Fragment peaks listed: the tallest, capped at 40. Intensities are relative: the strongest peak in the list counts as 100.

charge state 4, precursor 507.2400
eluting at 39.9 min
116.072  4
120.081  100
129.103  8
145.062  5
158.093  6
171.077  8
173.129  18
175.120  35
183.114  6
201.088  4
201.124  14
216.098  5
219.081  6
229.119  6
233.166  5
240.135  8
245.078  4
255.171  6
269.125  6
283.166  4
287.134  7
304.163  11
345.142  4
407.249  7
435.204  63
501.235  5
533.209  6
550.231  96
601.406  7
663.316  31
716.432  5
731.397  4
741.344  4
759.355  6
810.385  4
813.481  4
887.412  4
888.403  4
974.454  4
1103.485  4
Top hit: ISGAEGTKLDDEFLDMER (90%)
PTMs: none | Elemental formula: C85H136N22O33S | Precursor error: -2.6 ppm | Source protein: Endophilin-A3 (SH3GL3, Q99963) | Location: 21-38 | Order not fixed by the main ion series: I1-S2, G3-E12
Peak identities: 175.120 -> y1 +R; 304.163 -> y2 +E; 435.204 -> y3 +M; 550.231 -> y4 +D; 663.316 -> y5 +L; 810.385 -> y6 +F; 201.124 -> b2 +IS; 158.093 -> y1-NH3; 287.134 -> y2-NH3; 533.209 -> y4-NH3; 183.114 -> b2-H2O; 240.135 -> b3-H2O; 173.129 -> a2; 145.062 -> int(SG); 201.088 -> int(AE); 216.098 -> int(SGA); 229.119 -> int(LD); 245.078 -> int(DE); 345.142 -> int(SGAE); 120.081 -> immonium F

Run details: Species sampled: Homo sapiens. Proteins were digested with trypsin. Ions fragmented via HCD.